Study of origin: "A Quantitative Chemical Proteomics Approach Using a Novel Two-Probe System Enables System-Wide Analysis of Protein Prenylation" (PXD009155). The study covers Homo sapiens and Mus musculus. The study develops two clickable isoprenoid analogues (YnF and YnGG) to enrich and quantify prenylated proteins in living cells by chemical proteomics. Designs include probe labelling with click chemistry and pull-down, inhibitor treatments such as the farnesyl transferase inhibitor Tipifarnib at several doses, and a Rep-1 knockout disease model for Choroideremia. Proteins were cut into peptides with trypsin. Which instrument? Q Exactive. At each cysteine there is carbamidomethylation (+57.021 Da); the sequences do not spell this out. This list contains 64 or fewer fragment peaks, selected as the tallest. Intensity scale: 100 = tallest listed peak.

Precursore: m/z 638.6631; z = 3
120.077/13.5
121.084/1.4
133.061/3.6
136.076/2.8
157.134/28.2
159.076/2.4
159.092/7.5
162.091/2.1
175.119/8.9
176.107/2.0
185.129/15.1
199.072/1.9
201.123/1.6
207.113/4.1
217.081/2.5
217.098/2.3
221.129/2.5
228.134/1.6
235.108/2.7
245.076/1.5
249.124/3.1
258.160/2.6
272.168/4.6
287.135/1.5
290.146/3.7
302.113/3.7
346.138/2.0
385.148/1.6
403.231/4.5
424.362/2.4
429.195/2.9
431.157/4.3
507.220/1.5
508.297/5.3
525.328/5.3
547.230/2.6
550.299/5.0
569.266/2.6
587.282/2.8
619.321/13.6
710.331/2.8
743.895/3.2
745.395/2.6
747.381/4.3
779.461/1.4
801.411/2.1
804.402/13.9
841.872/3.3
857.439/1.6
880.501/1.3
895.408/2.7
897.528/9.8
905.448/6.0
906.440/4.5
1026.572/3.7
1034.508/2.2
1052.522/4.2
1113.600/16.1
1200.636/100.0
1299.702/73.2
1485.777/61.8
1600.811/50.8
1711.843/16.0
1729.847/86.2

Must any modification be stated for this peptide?
No, none.

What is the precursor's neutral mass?
1912.967 Da, found by subtracting 1.00728 from the m/z and multiplying the difference by 3.

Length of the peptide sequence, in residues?
17 residues.

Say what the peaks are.
y1	175.119
y4	525.328
y8	897.528
y9	1026.572
y10	1113.600
y11	1200.636
y12	1299.702
y13	1485.777
y14	1600.811
y15	1729.847
b2	185.129
b4	429.195
y4-17	508.297
y8-17	880.501
y15-18	1711.843
a2	157.134
int. SA	159.076
int. SE-18	199.072
int. SE	217.081
int. ED	245.076
int. DW	302.113
int. EDW	431.157
imm. W	159.092

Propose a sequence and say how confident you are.
ALEDWVSSETSALPRPR - 0.99

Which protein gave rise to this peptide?
DDB1- and CUL4-associated factor 8 (DCAF8, Q5TAQ9, Homo sapiens), residues 135 to 151.